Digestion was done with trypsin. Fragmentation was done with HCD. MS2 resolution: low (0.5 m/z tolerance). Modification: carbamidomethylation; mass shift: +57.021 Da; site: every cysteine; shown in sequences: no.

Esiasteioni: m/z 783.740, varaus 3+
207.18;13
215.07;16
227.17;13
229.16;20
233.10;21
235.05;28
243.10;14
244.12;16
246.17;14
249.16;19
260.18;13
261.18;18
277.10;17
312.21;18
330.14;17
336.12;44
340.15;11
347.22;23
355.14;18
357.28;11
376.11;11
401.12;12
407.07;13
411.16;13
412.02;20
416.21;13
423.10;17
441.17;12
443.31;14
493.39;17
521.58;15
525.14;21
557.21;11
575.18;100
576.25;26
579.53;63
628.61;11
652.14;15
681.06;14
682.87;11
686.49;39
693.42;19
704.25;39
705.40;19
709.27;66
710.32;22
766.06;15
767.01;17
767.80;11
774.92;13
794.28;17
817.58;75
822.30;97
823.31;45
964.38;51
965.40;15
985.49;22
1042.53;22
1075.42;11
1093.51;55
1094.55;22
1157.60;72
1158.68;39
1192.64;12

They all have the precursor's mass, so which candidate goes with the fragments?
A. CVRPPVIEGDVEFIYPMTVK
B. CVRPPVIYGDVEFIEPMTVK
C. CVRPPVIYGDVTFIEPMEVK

Candidate B, CVRPPVIYGDVEFIEPMTVK.

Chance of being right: 0.99
Ions assigned: 246.17 -> y2; 347.22 -> y3; 575.18 -> y5; 704.25 -> y6; 817.58 -> y7; 964.38 -> y8; 1093.51 -> y9; 1192.64 -> y10; 682.87 -> y12 2+; 260.18 -> b2; 416.21 -> b3; 709.27 -> b6; 355.14 -> b6 2+; 822.30 -> b7; 412.02 -> b7 2+; 985.49 -> b8; 493.39 -> b8 2+; 1042.53 -> b9; 1157.60 -> b10; 579.53 -> b10 2+; 693.42 -> b12 2+; 767.01 -> b13 2+; 229.16 -> y2-NH3; 330.14 -> y3-NH3; 557.21 -> y5-H2O; 1075.42 -> y9-H2O; 576.25 -> y5 iso1; 705.40 -> y6 iso1; 710.32 -> b6 iso1; 823.31 -> b7 iso1; 965.40 -> y8 iso1; 1094.55 -> y9 iso1; 1158.68 -> b10 iso1